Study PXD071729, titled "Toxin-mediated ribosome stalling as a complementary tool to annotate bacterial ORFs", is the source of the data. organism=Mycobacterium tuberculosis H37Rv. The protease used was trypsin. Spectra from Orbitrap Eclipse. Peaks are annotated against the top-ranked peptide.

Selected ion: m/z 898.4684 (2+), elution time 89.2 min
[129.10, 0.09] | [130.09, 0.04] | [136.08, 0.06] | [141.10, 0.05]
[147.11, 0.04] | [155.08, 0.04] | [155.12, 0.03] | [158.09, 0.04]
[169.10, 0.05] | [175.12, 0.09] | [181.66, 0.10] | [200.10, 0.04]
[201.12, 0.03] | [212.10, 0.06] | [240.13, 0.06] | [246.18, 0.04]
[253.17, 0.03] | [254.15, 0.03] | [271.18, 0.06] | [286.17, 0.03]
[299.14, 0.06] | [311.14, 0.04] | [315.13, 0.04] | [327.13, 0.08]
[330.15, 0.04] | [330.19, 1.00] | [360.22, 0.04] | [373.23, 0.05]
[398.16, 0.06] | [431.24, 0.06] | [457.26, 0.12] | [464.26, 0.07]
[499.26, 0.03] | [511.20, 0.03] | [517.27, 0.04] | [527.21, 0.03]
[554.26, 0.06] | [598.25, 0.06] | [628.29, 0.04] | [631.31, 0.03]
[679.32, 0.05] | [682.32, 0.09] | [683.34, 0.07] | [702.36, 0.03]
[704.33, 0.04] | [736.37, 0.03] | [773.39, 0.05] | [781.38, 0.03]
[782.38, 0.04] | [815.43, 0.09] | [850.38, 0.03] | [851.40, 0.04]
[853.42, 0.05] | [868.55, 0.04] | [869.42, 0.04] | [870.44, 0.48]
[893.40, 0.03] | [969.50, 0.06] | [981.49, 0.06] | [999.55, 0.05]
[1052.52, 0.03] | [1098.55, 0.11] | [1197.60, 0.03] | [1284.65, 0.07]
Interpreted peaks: y1-H2O at 129.10 | y9 at 815.43 | b5-H2O at 464.26 | b15^2 at 683.34 | b10 at 981.49 | b3 at 271.18 | y11 at 999.55 | y1-NH3 at 130.09 | b9-NH3 at 851.40 | y3 at 360.22 | y2 at 246.18 | y1 at 147.11 | b3-H2O at 253.17 | b3-NH3 at 254.15
Call: KAAPNDAEAIGAANAANVK (0.90)
Formula: C75H126N24O27; Explained intensity: 16%; Cleavages seen: 7 of 18; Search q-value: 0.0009; Organism: Mycobacterium tuberculosis; Measured neutral mass: 1794.922 Da; Residues the ladder does not order: K1-A3, P4-E8, A9-I10, G11-A15
Looks chimeric with: AGAVEAEPAAGAGEQVSVEVPAAAENAAR [z=3] - y1 at 175.12 | b3 at 200.10 | y4 at 431.24 | b7 at 628.29 | y6 at 631.31 | y8 at 773.39 | y9 at 870.44 | y11 at 1098.55 | y13 at 1284.65